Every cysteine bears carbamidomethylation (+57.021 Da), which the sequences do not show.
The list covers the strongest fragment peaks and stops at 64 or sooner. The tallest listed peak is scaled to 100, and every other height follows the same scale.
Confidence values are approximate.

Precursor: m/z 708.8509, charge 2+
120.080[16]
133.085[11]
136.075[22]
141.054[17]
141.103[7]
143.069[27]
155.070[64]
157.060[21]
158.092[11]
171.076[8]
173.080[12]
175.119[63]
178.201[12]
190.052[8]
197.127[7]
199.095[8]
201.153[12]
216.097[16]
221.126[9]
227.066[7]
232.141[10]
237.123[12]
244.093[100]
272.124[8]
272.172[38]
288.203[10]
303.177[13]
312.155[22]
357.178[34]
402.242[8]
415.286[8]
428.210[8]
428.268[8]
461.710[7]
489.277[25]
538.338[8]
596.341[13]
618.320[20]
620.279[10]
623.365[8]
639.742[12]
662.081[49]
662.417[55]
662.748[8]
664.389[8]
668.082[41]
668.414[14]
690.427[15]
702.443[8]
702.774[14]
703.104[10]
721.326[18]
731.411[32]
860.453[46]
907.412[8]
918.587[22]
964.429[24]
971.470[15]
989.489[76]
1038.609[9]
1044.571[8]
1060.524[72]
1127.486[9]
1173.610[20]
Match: unidentified

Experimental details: The analysed material came from Mus musculus. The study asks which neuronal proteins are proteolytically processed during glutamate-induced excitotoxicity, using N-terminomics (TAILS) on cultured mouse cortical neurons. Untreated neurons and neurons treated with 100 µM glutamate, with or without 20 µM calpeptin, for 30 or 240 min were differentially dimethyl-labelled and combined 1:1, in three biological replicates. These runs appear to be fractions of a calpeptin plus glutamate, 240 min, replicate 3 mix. The sample: strain: C57BL/6; material: primary cortical neurons (embryonic, 7 days in vitro); medium: neurobasal medium with B27; extract: N-terminal peptide enrichment (TAILS); fraction: fraction 1. Digestion protease: trypsin. Which instrument and fragmentation? LTQ Orbitrap and HCD.